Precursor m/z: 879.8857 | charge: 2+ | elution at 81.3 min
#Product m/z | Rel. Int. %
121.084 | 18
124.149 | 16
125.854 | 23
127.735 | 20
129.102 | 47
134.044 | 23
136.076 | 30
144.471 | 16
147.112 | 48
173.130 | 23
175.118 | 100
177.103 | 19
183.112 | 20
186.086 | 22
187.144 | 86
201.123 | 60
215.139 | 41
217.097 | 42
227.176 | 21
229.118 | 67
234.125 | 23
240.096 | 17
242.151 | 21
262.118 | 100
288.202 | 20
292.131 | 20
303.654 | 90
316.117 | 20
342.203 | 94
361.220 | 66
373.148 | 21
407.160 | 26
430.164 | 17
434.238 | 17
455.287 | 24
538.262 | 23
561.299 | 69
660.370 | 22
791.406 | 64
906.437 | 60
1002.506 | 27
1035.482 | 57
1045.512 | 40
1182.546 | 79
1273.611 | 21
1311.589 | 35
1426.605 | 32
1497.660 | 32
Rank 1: FNADEFEDMVAEK(cm)R (prob. 0.75)
Neutral mass: 1757.757 Da
Peaks accounted for: y1 (175.118) | y2 (361.220) | y4 (561.299) | y5 (660.370) | y6 (791.406) | y7 (906.437) | y8 (1035.482) | y9 (1182.546) | y10 (1311.589) | y11 (1426.605) | y12 (1497.660) | b2 (262.118) | b4-H2O (430.164) | a2 (234.125) | internal-NA (186.086)

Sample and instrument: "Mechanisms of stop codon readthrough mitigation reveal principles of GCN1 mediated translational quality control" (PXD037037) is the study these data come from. The study covers Caenorhabditis elegans and Homo sapiens. The protease here was trypsin. The fragmentation method was HCD, and the measurements were made on Q Exactive HF.